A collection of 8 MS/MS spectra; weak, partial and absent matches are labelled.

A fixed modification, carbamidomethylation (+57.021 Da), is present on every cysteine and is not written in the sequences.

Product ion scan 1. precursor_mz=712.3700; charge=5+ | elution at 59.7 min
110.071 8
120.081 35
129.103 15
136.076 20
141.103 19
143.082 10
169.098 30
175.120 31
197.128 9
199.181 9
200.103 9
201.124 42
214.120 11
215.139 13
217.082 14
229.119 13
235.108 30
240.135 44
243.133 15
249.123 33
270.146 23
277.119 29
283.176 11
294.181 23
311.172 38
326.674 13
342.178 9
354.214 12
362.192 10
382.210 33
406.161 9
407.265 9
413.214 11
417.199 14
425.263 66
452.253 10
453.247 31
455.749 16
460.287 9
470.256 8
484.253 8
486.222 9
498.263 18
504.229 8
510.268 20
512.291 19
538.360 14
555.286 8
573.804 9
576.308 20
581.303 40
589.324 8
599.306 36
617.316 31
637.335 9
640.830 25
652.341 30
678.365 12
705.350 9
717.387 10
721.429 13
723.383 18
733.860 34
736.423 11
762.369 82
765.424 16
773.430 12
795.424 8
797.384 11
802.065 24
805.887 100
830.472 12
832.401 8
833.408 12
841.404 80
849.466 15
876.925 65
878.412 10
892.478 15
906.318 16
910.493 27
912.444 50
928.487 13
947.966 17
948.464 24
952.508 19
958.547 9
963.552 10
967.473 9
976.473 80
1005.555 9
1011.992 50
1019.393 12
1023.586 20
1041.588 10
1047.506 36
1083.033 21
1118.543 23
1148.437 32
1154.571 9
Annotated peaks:
* 175.120 = y1
* 425.263 = y3
* 498.263 = y10^2
* 576.308 = y12^2
* 640.830 = y13^2
* 705.350 = y14^2
* 733.860 = y15^2
* 762.369 = y16^2
* 805.887 = y17^2
* 841.404 = y18^2
* 876.925 = y19^2
* 912.444 = y20^2
* 947.966 = y21^2
* 976.473 = y22^2
* 1011.992 = y23^2
* 1047.506 = y24^2
* 1083.033 = y25^2
* 1118.543 = y26^2
* 802.065 = y28^3
* 417.199 = b4
* 504.229 = b5
* 617.316 = b6
* 1041.588 = b10
* 832.401 = y18-18^2
* 967.473 = y22-18^2
* 270.146 = b3-18
* 486.222 = b5-18
* 599.306 = b6-18
* 910.493 = b9-18
* 1023.586 = b10-18
* 589.324 = a6
* 141.103 = internal-PA-28
* 143.082 = internal-AA
* 169.098 = internal-PA
* 197.128 = internal-LT-18
* 200.103 = internal-AAG
* 201.124 = internal-SL
* 214.120 = internal-AAA
* 215.139 = internal-LT
* 217.082 = internal-ES
* 240.135 = internal-PAA
* 243.133 = internal-LE
* 311.172 = internal-PAAA
* 382.210 = internal-PAAAA
* 453.247 = internal-PAAAAA
* 538.360 = internal-PLTLL
* 110.071 = immonium H
* 948.464 = y21^2 iso1
Best candidate: SSLESIPLTLLPAAAAAGAAAASGGEEGVGGAGGRDHLR (very likely, 90%)
Modifications: none
Chemical formula: C150H249N47O53
From protein: Exocyst complex component 8 (EXOC8, Q8IYI6)
Protein's organism: Homo sapiens

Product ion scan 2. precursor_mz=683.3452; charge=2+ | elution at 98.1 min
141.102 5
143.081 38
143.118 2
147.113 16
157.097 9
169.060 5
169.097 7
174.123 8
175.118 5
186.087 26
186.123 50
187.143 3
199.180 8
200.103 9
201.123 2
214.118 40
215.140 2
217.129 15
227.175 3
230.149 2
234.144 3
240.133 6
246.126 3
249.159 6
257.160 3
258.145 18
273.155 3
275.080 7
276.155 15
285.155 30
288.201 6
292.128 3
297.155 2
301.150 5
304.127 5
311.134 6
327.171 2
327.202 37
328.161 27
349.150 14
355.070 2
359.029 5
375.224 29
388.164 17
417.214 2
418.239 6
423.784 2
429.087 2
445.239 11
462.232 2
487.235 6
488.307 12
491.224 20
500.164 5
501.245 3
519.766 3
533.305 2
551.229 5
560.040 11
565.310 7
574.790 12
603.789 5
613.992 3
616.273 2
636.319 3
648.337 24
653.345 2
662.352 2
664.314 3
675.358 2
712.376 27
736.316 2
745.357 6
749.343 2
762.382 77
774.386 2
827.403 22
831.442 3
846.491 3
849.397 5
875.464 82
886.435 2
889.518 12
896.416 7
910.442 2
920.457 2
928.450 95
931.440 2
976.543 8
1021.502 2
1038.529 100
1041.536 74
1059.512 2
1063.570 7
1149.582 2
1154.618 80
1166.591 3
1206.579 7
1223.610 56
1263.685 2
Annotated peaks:
* 147.113 = y1
* 276.155 = y2
* 375.224 = y3
* 488.307 = y4
* 648.337 = y5
* 762.382 = y6
* 875.464 = y7
* 1038.529 = y8
* 519.766 = y8^2
* 1166.591 = y9
* 1223.610 = y10
* 143.081 = b1
* 200.103 = b2
* 328.161 = b3
* 491.224 = b4
* 258.145 = y2-18
* 745.357 = y6-17
* 1021.502 = y8-17
* 574.790 = y9-18^2
* 1206.579 = y10-17
* 603.789 = y10-17^2
* 311.134 = b3-17
* 186.087 = internal-GQ
* 275.080 = internal-NC
* 292.128 = internal-QY
* 349.150 = internal-GQY
* 388.164 = internal-LNC
* 462.232 = internal-GQYL
* 487.235 = internal-NCIV
* 551.229 = internal-YLNC
Best candidate: [Carbamyl]-VGQYLNCIVEK (near certain, 99%)
Modifications: carbamylation on the N-terminus
Chemical formula: C59H96N16O19S
From protein: Protein RRP5 homolog (PDCD11, Q14690)
Protein's organism: Homo sapiens

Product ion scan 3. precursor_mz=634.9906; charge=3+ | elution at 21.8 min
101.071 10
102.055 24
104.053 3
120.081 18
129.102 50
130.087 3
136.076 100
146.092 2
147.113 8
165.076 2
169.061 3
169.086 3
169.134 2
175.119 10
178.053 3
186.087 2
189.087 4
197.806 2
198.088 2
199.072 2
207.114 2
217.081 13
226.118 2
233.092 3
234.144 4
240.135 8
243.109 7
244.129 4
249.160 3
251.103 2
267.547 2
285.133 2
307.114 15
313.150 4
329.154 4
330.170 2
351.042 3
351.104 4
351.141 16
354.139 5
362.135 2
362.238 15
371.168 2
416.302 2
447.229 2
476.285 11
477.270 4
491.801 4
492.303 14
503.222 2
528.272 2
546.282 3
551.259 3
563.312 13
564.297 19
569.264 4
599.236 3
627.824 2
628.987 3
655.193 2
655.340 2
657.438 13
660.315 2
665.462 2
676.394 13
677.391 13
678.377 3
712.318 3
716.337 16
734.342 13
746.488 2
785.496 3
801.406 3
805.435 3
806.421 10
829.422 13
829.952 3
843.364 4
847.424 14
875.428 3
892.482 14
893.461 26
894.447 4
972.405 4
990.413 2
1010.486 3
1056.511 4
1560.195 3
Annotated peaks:
* 147.113 = y1
* 234.144 = y2
* 362.238 = y3
* 477.270 = y4
* 564.297 = y5
* 677.391 = y6
* 806.421 = y7
* 893.461 = y8
* 447.229 = y8^2
* 1056.511 = y9
* 734.342 = b7
* 847.424 = b8
* 1010.486 = b9
* 129.102 = y1-18
* 130.087 = y1-17
* 546.282 = y5-18
* 875.428 = y8-18
* 169.061 = b2-18
* 354.139 = b4-18
* 569.264 = b6-18
* 285.133 = b6-18^2
* 716.337 = b7-18
* 829.422 = b8-18
* 102.055 = a1
* 628.987 = parent-18^3
* 186.087 = internal-GQ
* 189.087 = internal-SE-28
* 199.072 = internal-SE-18
* 217.081 = internal-SE
* 233.092 = internal-YS-18
* 243.109 = internal-GGQ
* 244.129 = internal-N[Deamidated]K
* 251.103 = internal-YS
* 476.285 = internal-KSFL
* 101.071 = immonium Q
* 120.081 = immonium F
* 136.076 = immonium Y
Best candidate: EGGQKSFLYSELSN[Deamidated]KSK (likely, 80%); else EGGQKSFLYSELSNKSK via the M+1 peak (long shot, 10%)
The 1 Da shift has two readings: isotope or deamidation.
From protein: A-kinase anchor protein 4 (AKAP4, Q5JQC9)
Protein's organism: Homo sapiens

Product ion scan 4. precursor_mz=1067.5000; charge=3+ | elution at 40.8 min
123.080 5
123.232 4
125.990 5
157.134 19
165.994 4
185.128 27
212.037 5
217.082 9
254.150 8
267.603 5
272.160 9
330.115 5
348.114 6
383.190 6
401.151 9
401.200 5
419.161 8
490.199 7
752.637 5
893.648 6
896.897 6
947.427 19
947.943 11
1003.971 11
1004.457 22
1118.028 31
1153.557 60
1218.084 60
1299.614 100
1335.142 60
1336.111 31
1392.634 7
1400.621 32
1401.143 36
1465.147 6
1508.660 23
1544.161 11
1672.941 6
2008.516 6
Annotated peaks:
* 896.897 = y17^2
* 947.427 = y18^2
* 1003.971 = y19^2
* 1118.028 = y21^2
* 1153.557 = y22^2
* 1218.084 = y23^2
* 1299.614 = y24^2
* 1335.142 = y25^2
* 1400.621 = y26^2
* 1465.147 = y27^2
* 1508.660 = y28^2
* 185.128 = b2
* 272.160 = b3
* 401.200 = b4
* 254.150 = b3-18
* 383.190 = b4-18
* 157.134 = a2
* 217.082 = internal-SE
Best candidate: IASEMAYEAVELTAAEMRGTGEESREGGQK (very likely, 90%)
Modifications: none
Chemical formula: C131H214N38O51S2
From protein: A-kinase anchor protein 4 (AKAP4, Q5JQC9)
Protein's organism: Homo sapiens

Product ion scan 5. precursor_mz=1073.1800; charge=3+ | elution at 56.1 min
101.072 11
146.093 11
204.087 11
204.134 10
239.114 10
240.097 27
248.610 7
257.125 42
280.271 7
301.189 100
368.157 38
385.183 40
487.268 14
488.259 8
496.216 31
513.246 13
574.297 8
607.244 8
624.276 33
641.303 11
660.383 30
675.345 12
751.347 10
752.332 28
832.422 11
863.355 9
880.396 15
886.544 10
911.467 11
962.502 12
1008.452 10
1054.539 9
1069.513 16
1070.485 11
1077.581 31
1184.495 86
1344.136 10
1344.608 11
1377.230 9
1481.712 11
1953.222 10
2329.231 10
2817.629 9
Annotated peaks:
* 204.134 = y2
* 301.189 = y3
* 487.268 = y4
* 574.297 = y5
* 675.345 = y6
* 911.467 = y8
* 257.125 = b2
* 385.183 = b3
* 513.246 = b4
* 641.303 = b5
* 1344.136 = y22-17^2
* 239.114 = b2-18
* 240.097 = b2-17
* 368.157 = b3-17
* 496.216 = b4-17
* 624.276 = b5-17
* 751.347 = b6-18
* 752.332 = b6-17
* 880.396 = b7-17
* 1008.452 = b8-17
* 101.072 = a1
Best candidate: QQQQQQQQQQQQQQQQQQHVTSWPGK via the M+1 peak (long shot, 10%); else QQQQQQQQQQQQQQQQQ[Deamidated]QHVTSWPGK (long shot, 5%); else QQQQQQQQQQQQQ[Deamidated]QQQQQHVTSWPGK (long shot, 5%); else QQQQQQQQQQQQQQ[Deamidated]QQQQHVTSWPGK (long shot, 5%)

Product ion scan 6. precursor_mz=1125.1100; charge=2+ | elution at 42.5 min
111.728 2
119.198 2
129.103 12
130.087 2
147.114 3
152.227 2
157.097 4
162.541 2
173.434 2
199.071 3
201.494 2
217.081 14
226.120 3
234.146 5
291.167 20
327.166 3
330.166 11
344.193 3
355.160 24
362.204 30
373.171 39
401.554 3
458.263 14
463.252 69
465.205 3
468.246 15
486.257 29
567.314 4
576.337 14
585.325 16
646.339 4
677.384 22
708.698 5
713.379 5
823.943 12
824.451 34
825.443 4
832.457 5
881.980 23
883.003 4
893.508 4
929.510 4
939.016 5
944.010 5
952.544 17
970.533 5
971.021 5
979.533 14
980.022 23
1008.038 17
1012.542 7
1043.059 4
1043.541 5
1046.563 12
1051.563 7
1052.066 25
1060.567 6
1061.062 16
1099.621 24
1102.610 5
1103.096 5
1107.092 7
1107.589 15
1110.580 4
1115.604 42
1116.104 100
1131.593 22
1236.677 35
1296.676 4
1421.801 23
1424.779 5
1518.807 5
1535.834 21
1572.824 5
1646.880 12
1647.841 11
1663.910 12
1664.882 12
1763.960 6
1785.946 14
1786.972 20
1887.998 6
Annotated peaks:
* 147.114 = y1
* 234.146 = y2
* 291.167 = y3
* 362.204 = y4
* 463.252 = y5
* 576.337 = y6
* 677.384 = y7
* 824.451 = y8
* 952.544 = y9
* 1099.621 = y10
* 1236.677 = y11
* 1421.801 = y13
* 1535.834 = y14
* 1663.910 = y15
* 832.457 = y15^2
* 881.980 = y16^2
* 1046.563 = y19^2
* 157.097 = b2
* 373.171 = b4
* 486.257 = b5
* 585.325 = b6
* 713.379 = b7
* 1012.542 = b10
* 1296.676 = b12
* 1424.779 = b13
* 1785.946 = b16
* 944.010 = b17^2
* 979.533 = b18^2
* 1008.038 = b19^2
* 1051.563 = b20^2
* 130.087 = y1-17
* 344.193 = y4-18
* 1518.807 = y14-17
* 1646.880 = y15-17
* 823.943 = y15-17^2
* 929.510 = y17-18^2
* 226.120 = b3-18
* 355.160 = b4-18
* 468.246 = b5-18
* 567.314 = b6-18
* 1131.593 = b11-18
* 970.533 = b18-18^2
* 971.021 = b18-17^2
* 1043.059 = b20-17^2
* 129.103 = a2
* 458.263 = a5
* 1115.604 = parent-18^2
* 1116.104 = parent-17^2
* 199.071 = internal-SE-18
* 217.081 = internal-SE
* 330.166 = internal-SEI
* 1052.066 = b20^2 iso1
Best candidate: GVSEIVQNGKHFKFTITAGSK via the M+1 peak (very likely, 90%)
Modifications: none
Chemical formula: C101H162N28O30
From protein: Fatty acid-binding protein, liver (FABP1, P07148)
Protein's organism: Homo sapiens

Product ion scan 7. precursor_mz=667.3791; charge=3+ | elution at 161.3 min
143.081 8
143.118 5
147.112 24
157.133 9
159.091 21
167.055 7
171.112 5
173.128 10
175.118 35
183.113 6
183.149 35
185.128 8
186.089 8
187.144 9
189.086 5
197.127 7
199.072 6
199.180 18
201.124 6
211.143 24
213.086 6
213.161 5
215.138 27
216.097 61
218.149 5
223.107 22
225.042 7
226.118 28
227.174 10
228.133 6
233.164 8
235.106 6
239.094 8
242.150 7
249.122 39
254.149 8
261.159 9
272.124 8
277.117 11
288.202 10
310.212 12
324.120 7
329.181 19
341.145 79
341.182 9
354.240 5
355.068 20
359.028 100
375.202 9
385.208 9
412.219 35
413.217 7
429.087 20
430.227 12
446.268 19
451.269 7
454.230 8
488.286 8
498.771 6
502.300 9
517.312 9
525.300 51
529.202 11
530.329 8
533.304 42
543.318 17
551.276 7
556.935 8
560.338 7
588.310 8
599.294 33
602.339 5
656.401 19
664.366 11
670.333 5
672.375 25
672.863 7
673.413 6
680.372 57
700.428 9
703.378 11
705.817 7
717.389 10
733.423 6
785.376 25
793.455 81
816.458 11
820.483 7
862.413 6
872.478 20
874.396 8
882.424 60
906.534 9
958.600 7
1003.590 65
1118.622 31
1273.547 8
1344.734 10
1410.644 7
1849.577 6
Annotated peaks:
* 175.118 = y1
* 288.202 = y2
* 446.268 = y4
* 533.304 = y5
* 680.372 = y6
* 793.455 = y7
* 906.534 = y8
* 1003.590 = y9
* 502.300 = y9^2
* 1118.622 = y10
* 672.375 = y12^2
* 216.097 = b2
* 329.181 = b3
* 430.227 = b4
* 543.318 = b5
* 656.401 = b6
* 199.072 = b2-17
* 412.219 = b4-18
* 525.300 = b5-18
* 341.145 = internal-PQD
* 454.230 = internal-IPQD
* 664.366 = internal-PQDPIL
Best candidate: SQLTIIPQDPILFSGTLR via the M+1 peak (very likely, 90%)
Modifications: none
Chemical formula: C91H151N23O27
From protein: ATP-binding cassette sub-family C member 3 (ABCC3, O15438)
Protein's organism: Homo sapiens

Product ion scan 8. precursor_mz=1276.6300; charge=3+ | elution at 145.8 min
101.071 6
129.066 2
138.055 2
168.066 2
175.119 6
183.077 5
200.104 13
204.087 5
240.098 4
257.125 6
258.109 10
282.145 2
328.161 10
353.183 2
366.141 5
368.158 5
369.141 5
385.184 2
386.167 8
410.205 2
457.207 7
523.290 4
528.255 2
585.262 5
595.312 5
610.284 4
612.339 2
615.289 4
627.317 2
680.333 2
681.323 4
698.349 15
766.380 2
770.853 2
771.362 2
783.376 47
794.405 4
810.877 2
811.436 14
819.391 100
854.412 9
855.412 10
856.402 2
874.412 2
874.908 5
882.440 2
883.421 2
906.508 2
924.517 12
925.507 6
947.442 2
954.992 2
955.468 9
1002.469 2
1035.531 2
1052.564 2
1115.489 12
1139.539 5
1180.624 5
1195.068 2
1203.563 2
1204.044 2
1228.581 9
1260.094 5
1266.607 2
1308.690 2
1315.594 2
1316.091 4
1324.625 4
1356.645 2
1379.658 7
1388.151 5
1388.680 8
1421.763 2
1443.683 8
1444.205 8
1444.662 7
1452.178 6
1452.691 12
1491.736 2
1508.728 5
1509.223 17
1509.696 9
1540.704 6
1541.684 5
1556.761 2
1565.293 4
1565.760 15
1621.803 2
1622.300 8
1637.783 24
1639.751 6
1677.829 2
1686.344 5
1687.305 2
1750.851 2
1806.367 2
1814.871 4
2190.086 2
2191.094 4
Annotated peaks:
* 175.119 = y1
* 528.255 = y4
* 615.289 = y5
* 783.376 = y7
* 854.412 = y8
* 955.468 = y9
* 1115.489 = y10
* 1228.581 = y11
* 1356.645 = y12
* 1443.683 = y13
* 1540.704 = y14
* 770.853 = y14^2
* 1637.783 = y15
* 819.391 = y15^2
* 883.421 = y16^2
* 947.442 = y17^2
* 1139.539 = y20^2
* 1203.563 = y21^2
* 1260.094 = y22^2
* 1324.625 = y23^2
* 1388.680 = y24^2
* 1452.691 = y25^2
* 1509.223 = y26^2
* 1565.760 = y27^2
* 1622.300 = y28^2
* 1686.344 = y29^2
* 1750.851 = y30^2
* 200.104 = b2
* 328.161 = b3
* 457.207 = b4
* 585.262 = b5
* 698.349 = b6
* 811.436 = b7
* 924.517 = b8
* 1052.564 = b9
* 810.877 = y15-17^2
* 874.412 = y16-18^2
* 874.908 = y16-17^2
* 1002.469 = y18-18^2
* 1195.068 = y21-17^2
* 1316.091 = y23-17^2
* 1379.658 = y24-18^2
* 1444.205 = y25-17^2
* 1556.761 = y27-18^2
* 1677.829 = y29-17^2
* 1806.367 = y31-17^2
* 183.077 = b2-17
* 680.333 = b6-18
* 681.323 = b6-17
* 794.405 = b7-17
* 906.508 = b8-18
* 1035.531 = b9-17
* 240.098 = internal-QE-18
* 257.125 = internal-QQ
* 258.109 = internal-QE
* 282.145 = internal-PPS
* 368.158 = internal-QQE-18
* 385.184 = internal-QQQ
* 386.167 = internal-QQE
* 410.205 = internal-QPPS
* 523.290 = internal-PPSQL
* 101.071 = immonium Q
Best candidate: AQQEQLLLQKQ[Deamidated]LQQQQQQPPSQLCTAPASSHER (likely, 75%); else AQQEQLLLQKQLQ[Deamidated]QQQQQPPSQLCTAPASSHER (long shot, 10%)
Localization is not certain.
From protein: PALM2-AKAP2 fusion protein (PALM2AKAP2, Q9Y2D5)
Protein's organism: Homo sapiens

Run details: Species: Homo sapiens. Protease for the digest: trypsin. MS2 fragmentation method: HCD.